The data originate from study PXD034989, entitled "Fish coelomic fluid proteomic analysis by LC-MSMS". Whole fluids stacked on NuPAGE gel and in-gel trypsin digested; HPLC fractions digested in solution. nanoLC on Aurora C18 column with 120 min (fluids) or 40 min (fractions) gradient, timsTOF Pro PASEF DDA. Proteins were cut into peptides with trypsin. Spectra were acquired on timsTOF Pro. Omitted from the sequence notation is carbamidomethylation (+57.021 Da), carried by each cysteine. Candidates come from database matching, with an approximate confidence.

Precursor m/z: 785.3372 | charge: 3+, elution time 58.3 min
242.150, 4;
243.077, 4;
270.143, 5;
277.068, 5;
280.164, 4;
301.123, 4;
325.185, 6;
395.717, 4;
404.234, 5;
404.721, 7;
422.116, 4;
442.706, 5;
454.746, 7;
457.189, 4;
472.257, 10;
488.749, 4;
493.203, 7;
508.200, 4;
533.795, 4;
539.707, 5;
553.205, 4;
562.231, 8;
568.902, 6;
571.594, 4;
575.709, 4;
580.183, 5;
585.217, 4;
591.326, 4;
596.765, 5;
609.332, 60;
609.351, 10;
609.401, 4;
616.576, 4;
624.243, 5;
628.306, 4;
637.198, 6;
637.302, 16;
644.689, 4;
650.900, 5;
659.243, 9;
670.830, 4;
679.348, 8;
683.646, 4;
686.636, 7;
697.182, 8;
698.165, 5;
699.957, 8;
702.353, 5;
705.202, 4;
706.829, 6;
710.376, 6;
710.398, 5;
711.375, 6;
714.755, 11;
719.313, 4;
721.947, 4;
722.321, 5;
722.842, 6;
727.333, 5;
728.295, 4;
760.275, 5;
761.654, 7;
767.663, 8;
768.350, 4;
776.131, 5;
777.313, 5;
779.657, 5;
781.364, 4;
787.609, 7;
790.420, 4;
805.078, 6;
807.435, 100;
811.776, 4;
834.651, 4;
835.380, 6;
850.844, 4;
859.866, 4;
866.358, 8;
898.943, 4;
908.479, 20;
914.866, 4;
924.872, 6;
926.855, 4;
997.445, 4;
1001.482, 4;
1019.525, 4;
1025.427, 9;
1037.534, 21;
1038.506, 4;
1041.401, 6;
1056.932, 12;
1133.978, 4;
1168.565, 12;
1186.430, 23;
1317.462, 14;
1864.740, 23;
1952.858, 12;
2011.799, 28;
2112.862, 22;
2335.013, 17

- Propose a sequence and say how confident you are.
  AGLTFM(+15.99)CNCDMETPTPLDHK
Probability correct: 99%
Alternatives: nothing close

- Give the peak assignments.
  b3 242.150, b4-18 325.185, M(+15.99)CN internal 422.116, y8^2 454.746, b5-18 472.257, y5-18 591.326, y5 609.332, b6 637.302, y6 710.376, y12^2 722.321, y19^3 761.654, p-17^3 779.657, y7-17 790.420, y7 807.435, y14-17^2 850.844, y8 908.479, y9-18 1019.525, y9 1037.534, y17^2 1056.932, y10 1168.565, b10 1186.430, b11 1317.462, y15 1864.740, y16 2011.799, y17 2112.862